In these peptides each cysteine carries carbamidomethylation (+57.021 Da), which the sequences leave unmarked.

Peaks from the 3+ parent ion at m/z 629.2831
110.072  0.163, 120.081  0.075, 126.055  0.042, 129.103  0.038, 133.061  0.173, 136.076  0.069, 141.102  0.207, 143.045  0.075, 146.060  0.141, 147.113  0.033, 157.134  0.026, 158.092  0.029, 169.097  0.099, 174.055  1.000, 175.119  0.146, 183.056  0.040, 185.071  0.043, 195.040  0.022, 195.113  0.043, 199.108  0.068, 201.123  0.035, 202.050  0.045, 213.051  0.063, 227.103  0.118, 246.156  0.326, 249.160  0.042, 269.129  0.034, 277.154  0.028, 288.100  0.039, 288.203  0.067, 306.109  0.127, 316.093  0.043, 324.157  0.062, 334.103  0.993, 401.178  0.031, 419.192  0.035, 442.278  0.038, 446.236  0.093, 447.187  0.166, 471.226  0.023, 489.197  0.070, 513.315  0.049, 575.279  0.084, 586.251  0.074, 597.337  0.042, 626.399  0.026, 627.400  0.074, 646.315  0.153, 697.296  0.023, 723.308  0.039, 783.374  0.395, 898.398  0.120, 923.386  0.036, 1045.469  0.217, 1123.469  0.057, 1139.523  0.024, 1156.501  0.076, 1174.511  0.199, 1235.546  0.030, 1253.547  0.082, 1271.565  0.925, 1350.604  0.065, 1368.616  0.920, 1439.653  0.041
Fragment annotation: [(110.072, "imm. H"), (120.081, "imm. F"), (141.102, "internal AP-CO"), (158.092, "y1-NH3"), (169.097, "internal AP"), (175.119, "y1"), (195.113, "internal PP"), (199.108, "internal PE-CO"), (227.103, "internal PE"), (246.156, "y2"), (306.109, "a2"), (316.093, "b2-H2O"), (324.157, "internal PPE"), (334.103, "b2"), (419.192, "a3"), (446.236, "y4"), (447.187, "b3"), (471.226, "internal PPEF"), (489.197, "internal PEFD"), (575.279, "y5"), (586.251, "internal PPEFD"), (646.315, "y6"), (697.296, "internal PEFDHA"), (723.308, "internal PPEFDH"), (783.374, "y7"), (898.398, "y8"), (1045.469, "y9"), (1156.501, "y10-H2O"), (1174.511, "y10"), (1253.547, "y11-H2O"), (1271.565, "y11"), (1350.604, "y12-H2O"), (1368.616, "y12"), (1439.653, "y13")]
Call: DW[Dioxidation]IAPPEFDHAEAEAR
Match probability: 90%
Other contenders: n/a
Calculated monoisotopic mass: 1884.8279 Da | Matched intensity: 72% | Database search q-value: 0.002 | Observed mass: 1884.827 Da

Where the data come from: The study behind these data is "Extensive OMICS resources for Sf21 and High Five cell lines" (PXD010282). Species listed for the study: Spodoptera frugiperda and Trichoplusia ni. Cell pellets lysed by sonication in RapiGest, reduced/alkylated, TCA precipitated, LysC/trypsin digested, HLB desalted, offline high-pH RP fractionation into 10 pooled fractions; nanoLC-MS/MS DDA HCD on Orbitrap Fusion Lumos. The sample: strain: Sf21; material: cells; extract: tryptic peptides, high pH reversed-phase prefractionated; method: MaxQuant Andromeda peak list, HCD FTMS. Protease used: trypsin. The software merged each recognised isotope cluster into one peak at charge 1.